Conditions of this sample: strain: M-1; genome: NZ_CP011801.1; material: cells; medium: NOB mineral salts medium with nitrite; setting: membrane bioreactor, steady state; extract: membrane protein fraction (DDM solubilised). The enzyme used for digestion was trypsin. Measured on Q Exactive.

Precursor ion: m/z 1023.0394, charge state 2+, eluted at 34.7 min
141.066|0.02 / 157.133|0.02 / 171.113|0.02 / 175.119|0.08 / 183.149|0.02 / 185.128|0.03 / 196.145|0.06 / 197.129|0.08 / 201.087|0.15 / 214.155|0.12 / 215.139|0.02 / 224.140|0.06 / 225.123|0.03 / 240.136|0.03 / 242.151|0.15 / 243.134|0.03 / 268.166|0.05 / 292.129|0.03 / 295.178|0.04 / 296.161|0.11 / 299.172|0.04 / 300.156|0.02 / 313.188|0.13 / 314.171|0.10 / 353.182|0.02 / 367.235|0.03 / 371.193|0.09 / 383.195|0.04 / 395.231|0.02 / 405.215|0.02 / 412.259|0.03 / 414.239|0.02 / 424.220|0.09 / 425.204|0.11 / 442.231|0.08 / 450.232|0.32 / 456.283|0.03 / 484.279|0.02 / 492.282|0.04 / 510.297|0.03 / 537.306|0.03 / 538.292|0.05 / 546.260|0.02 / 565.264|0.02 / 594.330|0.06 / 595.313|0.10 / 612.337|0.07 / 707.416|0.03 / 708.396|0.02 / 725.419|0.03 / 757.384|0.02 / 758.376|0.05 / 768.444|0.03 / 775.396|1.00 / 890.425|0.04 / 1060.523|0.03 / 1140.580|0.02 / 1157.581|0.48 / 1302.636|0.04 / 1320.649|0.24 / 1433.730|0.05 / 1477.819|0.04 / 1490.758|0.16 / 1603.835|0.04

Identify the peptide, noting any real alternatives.
QLAELGIYPAVDPLDSTSR 90%

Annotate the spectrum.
{"175.119": "y1", "450.232": "y4", "565.264": "y5", "775.396": "y7", "890.425": "y8", "1060.523": "y10", "1157.581": "y11", "1320.649": "y12", "1433.730": "y13", "1490.758": "y14", "1603.835": "y15", "242.151": "b2", "313.188": "b3", "442.231": "b4", "612.337": "b6", "725.419": "b7", "757.384": "y7-H2O", "758.376": "y7-NH3", "1302.636": "y12-H2O", "224.140": "b2-H2O", "225.123": "b2-NH3", "295.178": "b3-H2O", "296.161": "b3-NH3", "424.220": "b4-H2O", "425.204": "b4-NH3", "537.306": "b5-H2O", "538.292": "b5-NH3", "594.330": "b6-H2O", "595.313": "b6-NH3", "707.416": "b7-H2O", "708.396": "b7-NH3", "214.155": "a2", "414.239": "a4", "157.133": "int. LA-CO", "171.113": "int. LG", "185.128": "int. LA", "201.087": "int. AE", "215.139": "int. EL-CO", "243.134": "int. EL", "268.166": "int. PAV", "300.156": "int. ELG", "314.171": "int. LAE", "371.193": "int. AELG", "383.195": "int. PAVD"}

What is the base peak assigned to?
m/z 775.396 is assigned as y7, that is, the last 7 residues (PLDSTSR), charge 1+.

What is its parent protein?
ATP synthase subunit beta (atpD, A0A0K2G7Z8), residues 341 to 359.

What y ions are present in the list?
y1, y4, y5, y7, y8, y10, y11, y12, y13, y14 and y15.